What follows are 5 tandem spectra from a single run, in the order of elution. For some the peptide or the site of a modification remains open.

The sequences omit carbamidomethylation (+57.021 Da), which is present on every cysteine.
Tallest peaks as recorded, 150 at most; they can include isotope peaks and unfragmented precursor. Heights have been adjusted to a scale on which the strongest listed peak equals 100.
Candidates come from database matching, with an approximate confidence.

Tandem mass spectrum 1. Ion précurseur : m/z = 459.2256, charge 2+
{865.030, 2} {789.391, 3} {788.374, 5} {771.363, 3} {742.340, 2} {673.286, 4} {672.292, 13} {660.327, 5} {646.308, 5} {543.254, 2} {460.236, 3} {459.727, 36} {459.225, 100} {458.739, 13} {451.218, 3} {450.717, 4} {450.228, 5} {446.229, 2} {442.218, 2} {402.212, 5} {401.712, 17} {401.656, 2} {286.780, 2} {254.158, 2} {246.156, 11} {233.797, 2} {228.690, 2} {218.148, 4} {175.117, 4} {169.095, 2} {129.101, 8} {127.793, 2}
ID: DRAEAEAR
Posterior probability: 90%
Competing matches: -
Modified residues: none
Precursor mass error: +0.4 ppm
Explained peaks: y1 = 175.117; y2 = 246.156; y7^2 = 401.712; y7^2+i = 402.212; y4 = 446.229; precursor-H2O^2 = 450.228; precursor-NH3^2 = 450.717; precursor-NH3^2+i = 451.218; precursor^2 = 459.225; precursor^2+i = 459.727; b5 = 543.254; y6 = 646.308; b6 = 672.292

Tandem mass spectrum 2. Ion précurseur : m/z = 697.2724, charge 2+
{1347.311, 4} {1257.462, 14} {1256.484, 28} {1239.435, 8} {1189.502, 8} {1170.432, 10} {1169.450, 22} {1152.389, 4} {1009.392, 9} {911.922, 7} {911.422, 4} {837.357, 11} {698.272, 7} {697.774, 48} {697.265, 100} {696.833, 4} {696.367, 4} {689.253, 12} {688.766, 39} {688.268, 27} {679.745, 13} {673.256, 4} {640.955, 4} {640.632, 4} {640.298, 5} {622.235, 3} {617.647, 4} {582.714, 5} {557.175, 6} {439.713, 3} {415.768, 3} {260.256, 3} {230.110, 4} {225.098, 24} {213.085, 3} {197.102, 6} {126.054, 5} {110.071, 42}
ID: HSCGDGFCSRPN
Posterior probability: 75%
Competing matches: -
Explained peaks: imm. H = 110.071; a2 = 197.102; y2-NH3 = 213.085; b2 = 225.098; y2 = 230.110; b5 = 557.175; b10^2 = 582.714; b11-H2O^2 = 622.235; precursor-H2O^2 = 688.268; precursor-NH3^2 = 688.766; precursor^2 = 697.265; y7 = 837.357; y9 = 1009.392; y10 = 1169.450; y11-NH3 = 1239.435; y11 = 1256.484

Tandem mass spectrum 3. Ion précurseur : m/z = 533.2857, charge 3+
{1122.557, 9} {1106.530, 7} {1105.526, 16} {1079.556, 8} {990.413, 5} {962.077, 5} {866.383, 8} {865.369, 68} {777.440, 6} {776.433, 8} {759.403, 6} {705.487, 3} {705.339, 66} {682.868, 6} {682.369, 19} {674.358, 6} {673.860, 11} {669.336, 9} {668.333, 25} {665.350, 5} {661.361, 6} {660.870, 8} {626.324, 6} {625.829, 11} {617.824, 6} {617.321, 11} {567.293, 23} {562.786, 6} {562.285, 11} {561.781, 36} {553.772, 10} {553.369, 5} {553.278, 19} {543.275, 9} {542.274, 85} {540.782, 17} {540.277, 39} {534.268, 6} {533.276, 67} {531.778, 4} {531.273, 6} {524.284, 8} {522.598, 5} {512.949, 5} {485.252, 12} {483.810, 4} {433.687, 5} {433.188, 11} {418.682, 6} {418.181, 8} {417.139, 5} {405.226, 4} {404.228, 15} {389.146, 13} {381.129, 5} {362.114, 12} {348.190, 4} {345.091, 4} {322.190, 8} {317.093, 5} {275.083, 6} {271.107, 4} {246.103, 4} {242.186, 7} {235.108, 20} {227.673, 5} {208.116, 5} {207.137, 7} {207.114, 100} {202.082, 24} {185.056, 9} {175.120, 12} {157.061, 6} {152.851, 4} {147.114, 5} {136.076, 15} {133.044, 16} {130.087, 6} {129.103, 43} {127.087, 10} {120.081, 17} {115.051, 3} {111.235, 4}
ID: SFLKPGEK[Carbamyl]TYTQR
Posterior probability: 90%
Competing matches: -
Modified residues: carbamylation on K8
Precursor mass error: +5.8 ppm
Protein match: Paraspeckle component 1 (PSPC1, Q8WXF1)
Location: 69-81
Explained peaks: imm. F = 120.081; imm. Y = 136.076; y1 = 175.120; a2 = 207.114; a2+i = 208.116; b2 = 235.108; b3 = 348.190; y3 = 404.228; y9^2 = 561.781; y9^2+i = 562.285; y9^2+2i = 562.786; y4 = 567.293; y10-NH3^2 = 617.321; y10-NH3^2+i = 617.824; y10^2 = 625.829; y5 = 668.333; y5+i = 669.336; y11-NH3^2 = 673.860; y11-NH3^2+i = 674.358; y11^2 = 682.369; y11^2+i = 682.868; b7 = 759.403; y9-NH3 = 1105.526; y9-NH3+i = 1106.530; y9 = 1122.557

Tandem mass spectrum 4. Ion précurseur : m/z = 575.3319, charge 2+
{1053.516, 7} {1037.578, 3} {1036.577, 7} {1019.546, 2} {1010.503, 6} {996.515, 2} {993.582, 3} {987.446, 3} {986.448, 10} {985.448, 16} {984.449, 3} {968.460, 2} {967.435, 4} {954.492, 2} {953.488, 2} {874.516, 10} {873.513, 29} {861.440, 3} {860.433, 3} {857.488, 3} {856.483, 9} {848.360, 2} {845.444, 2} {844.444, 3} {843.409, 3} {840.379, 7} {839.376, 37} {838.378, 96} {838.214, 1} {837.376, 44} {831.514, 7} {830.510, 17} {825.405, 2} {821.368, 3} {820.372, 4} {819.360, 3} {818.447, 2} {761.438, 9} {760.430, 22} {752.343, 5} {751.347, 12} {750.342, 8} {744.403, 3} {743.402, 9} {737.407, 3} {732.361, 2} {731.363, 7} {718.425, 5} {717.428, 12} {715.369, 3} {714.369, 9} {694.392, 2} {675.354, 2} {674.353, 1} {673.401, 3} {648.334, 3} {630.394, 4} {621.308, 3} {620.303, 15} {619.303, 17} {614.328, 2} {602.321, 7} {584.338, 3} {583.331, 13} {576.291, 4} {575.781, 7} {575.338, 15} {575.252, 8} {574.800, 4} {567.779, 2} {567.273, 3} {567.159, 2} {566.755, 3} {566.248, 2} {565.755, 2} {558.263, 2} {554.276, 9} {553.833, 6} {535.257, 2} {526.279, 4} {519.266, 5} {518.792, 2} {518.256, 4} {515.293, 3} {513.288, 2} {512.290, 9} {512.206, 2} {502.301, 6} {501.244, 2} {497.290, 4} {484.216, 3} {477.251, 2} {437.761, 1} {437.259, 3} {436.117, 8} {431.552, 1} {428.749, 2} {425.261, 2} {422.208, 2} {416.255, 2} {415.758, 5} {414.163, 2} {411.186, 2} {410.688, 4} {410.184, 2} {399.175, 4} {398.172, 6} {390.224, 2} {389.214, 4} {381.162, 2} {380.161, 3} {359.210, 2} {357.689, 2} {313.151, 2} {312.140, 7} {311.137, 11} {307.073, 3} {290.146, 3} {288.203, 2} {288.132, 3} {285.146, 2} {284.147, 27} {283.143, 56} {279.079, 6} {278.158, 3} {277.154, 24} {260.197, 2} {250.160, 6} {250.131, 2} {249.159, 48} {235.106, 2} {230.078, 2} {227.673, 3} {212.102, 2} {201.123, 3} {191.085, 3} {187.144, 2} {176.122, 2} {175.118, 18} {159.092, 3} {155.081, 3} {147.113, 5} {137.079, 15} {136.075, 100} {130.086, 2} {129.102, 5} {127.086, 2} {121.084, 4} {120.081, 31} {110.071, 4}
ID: LYLSK[Carbamyl]NQLK
Posterior probability: 90%
Competing matches: -
Modified residues: carbamylation on K5
Precursor mass error: -5.3 ppm
Protein match: Decorin (DCN, P07585)
Location: 134-142
Explained peaks: y1-H2O = 129.102; y1-NH3 = 130.086; imm. Y = 136.075; imm. Y+i = 137.079; y1 = 147.113; a2 = 249.159; a2+i = 250.160; y2 = 260.197; b2 = 277.154; b2+i = 278.158; y7-NH3^2 = 428.749; y7^2 = 437.259; y7^2+i = 437.761; int(SK[Carbamyl]NQ) = 501.244; y4 = 502.301; y8^2 = 518.792; precursor^2 = 575.338; y5 = 673.401; y6-NH3 = 743.402; y6-NH3+i = 744.403; y6 = 760.430; y6+i = 761.438; y7-NH3 = 856.483; y7-NH3+i = 857.488; y7 = 873.513; y7+i = 874.516; y8-NH3 = 1019.546; y8 = 1036.577; y8+i = 1037.578

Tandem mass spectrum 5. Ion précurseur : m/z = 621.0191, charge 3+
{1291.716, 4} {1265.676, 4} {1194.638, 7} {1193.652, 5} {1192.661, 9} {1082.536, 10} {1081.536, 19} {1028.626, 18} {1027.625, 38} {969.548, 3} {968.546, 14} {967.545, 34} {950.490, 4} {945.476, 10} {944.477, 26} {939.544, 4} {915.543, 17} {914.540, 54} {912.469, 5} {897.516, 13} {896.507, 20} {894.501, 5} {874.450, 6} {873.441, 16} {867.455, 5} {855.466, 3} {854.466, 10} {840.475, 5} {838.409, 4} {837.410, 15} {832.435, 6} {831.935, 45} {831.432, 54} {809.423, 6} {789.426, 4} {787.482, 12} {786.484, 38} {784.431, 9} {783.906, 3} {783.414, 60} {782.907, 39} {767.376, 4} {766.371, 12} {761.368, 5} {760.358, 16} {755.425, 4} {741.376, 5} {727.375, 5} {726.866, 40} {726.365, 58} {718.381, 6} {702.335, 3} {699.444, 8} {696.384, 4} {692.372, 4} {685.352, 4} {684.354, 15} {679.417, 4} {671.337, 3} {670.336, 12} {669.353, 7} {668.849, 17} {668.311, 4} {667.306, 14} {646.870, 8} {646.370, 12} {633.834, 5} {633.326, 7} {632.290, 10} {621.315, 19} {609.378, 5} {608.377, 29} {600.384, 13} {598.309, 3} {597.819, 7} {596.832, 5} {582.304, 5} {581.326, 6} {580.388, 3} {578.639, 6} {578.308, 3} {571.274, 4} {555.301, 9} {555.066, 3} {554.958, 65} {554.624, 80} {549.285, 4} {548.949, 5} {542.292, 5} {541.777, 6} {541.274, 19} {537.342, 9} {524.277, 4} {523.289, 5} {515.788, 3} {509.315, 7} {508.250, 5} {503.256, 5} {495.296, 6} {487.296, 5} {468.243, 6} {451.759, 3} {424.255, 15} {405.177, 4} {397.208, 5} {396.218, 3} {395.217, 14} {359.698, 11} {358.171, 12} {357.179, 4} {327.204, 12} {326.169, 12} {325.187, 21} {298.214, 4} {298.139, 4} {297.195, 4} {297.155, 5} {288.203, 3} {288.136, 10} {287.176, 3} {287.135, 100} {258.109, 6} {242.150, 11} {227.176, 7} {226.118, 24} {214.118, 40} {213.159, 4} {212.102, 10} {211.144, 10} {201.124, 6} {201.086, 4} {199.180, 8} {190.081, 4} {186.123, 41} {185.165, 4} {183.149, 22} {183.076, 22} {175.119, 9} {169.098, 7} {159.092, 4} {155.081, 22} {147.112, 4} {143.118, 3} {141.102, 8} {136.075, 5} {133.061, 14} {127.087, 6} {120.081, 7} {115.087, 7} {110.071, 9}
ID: LLAEQEVLAPQVVLAPGGG
Posterior probability: 99%
Competing matches: -
Modified residues: none
Precursor mass error: -0.1 ppm
Protein match: Lysosomal alpha-mannosidase (MAN2B1, O00754)
Location: 858-876
Explained peaks: y2 = 133.061; y3 = 190.081; a2 = 199.180; int(PGG) = 212.102; int(APG) = 226.118; b2 = 227.176; y4 = 287.135; y4+i = 288.136; int(APQ) = 297.155; b3 = 298.214; int(PQV) = 325.187; int(QVV) = 327.204; y5 = 358.171; int(PQVV) = 424.255; int(PQVVL) = 537.342; int(PQVVLA) = 608.377; int(PQVVLA)+i = 609.378; b6 = 684.354; b6+i = 685.352; a7 = 755.425; b7 = 783.414; y10 = 894.501; b8 = 896.507; b8+i = 897.516; a9 = 939.544; b9 = 967.545; b9+i = 968.546; b9+2i = 969.548; b11 = 1192.661; b12 = 1291.716

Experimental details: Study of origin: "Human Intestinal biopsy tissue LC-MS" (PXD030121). The analysed material came from Homo sapiens. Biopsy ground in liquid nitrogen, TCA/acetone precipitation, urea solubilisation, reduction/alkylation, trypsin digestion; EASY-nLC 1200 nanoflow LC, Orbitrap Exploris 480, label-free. The sample: material: colon biopsy tissue; clinical group: severe ulcerative colitis; treatment: none (no infliximab history). Enzyme used for proteolysis: trypsin. Note that the data were acquired on Orbitrap Exploris 480 with HCD fragmentation.